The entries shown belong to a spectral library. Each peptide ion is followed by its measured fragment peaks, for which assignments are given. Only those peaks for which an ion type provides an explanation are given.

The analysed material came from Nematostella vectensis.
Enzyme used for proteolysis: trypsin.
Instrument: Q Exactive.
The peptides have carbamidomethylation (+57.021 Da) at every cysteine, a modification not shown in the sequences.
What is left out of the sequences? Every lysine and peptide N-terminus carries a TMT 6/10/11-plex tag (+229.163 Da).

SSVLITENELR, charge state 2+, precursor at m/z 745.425
    102.055, 11 <imm. E>
    112.087, 9 <imm. R-NH3>
    158.092, 19 <y1-NH3>
    175.118, 100 <y1>
    197.127, 4 <int(IT-H2O)>
    215.138, 4 <int(IT)>
    226.081, 7 <int(EN-H2O)>
    230.169, 79 <cleaved tag>
    231.097, 6 <int(TE)>
    244.092, 13 <int(EN)>
    271.175, 17 <y2-NH3>
    288.201, 98 <y2>
    317.201, 32 <b1>
    345.139, 7 <int(TEN)>
    357.176, 4 <int(NEL)>
    376.237, 12 <a2>
    386.221, 5 <b2-H2O>
    404.232, 39 <b2>
    417.244, 6 <y3>
    474.181, 6 <int(TENE)>
    475.306, 26 <a3>
    485.289, 6 <b3-H2O>
    503.301, 59 <b3>
    514.260, 11 <y4-NH3>
    531.286, 37 <y4>
    588.390, 7 <a4>
    616.384, 92 <b4>
    660.326, 7 <y5>
    701.474, 6 <a5>
    729.467, 69 <b5>
    761.374, 24 <y6>
    812.503, 10 <b6-H2O>
    830.514, 29 <b6>
    874.458, 26 <y7>
    941.545, 10 <b7-H2O>
    959.556, 24 <b7>
    987.542, 41 <y8>
    1073.599, 17 <b8>
    1086.611, 17 <y9>
    1173.642, 30 <y10>
    1202.642, 35 <b9>
Confidence: 99%

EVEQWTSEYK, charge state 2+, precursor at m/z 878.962
    101.071, 9 <imm. Q>
    136.075, 9 <imm. Y>
    230.169, 100 <cleaved tag>
    331.217, 13 <a1>
    359.211, 38 <b1>
    376.274, 24 <y1>
    458.279, 13 <b2>
    539.338, 14 <y2>
    587.321, 20 <b3>
    715.379, 18 <b4>
    755.411, 10 <y4>
    856.458, 13 <y5>
    1042.538, 7 <y6>
Confidence: 99%